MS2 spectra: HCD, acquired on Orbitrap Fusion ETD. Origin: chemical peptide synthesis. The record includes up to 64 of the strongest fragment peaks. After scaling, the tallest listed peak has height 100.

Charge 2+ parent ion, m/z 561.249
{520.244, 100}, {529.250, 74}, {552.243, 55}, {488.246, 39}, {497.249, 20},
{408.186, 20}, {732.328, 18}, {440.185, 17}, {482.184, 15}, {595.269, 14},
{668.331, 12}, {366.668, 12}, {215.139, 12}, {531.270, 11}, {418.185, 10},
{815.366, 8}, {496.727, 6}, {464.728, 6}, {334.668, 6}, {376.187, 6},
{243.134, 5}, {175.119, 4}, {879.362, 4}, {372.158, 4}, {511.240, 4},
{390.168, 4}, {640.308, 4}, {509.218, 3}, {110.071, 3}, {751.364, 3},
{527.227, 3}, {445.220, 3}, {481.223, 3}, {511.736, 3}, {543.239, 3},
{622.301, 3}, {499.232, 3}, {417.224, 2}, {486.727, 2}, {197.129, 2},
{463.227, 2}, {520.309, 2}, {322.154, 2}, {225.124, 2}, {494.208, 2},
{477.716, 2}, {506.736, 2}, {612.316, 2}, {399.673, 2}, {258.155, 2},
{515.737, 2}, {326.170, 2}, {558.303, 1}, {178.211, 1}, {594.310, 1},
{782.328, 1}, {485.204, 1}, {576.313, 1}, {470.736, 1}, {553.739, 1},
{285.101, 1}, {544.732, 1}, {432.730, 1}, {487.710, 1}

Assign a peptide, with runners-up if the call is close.
  ELM[+15.9949]HLC[+57.0215]M[+15.9949]R (0.99)

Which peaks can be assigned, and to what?
y1 (175.119); y2 (322.154); y3 (482.184); y4 (595.269); y5 (732.328); y5++ (366.668); y6 (879.362); y6++ (440.185); y7++ (496.727); b2 (243.134); b3 (390.168); b4 (527.227); b5 (640.308); y2-CH4SO (258.155); y3-CH4SO (418.185); y4-CH4SO (531.270); y5-CH4SO (668.331); y5-CH4SO++ (334.668); y6-CH4SO (815.366); y6-CH4SO++ (408.186); y7-CH4SO++ (464.728); b2-H2O (225.124); b3-CH4SO (326.170); b3-H2O (372.158); b4-CH4SO (463.227); b4-H2O (509.218); b5-CH4SO (576.313); b5-H2O (622.301); b6-H2O (782.328); a2 (215.139); a4 (499.232); a5 (612.316); precursor-CH4SO++ (529.250); precursor-H2O++ (552.243); Imm-H (110.071)

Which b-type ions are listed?
b2, b3, b4 and b5.

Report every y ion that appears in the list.
y1, y2, y3, y4, y5, y6 and y7.

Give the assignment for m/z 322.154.
Identity of m/z 322.154: y2 - the last 2 residues (MR), charge 1+.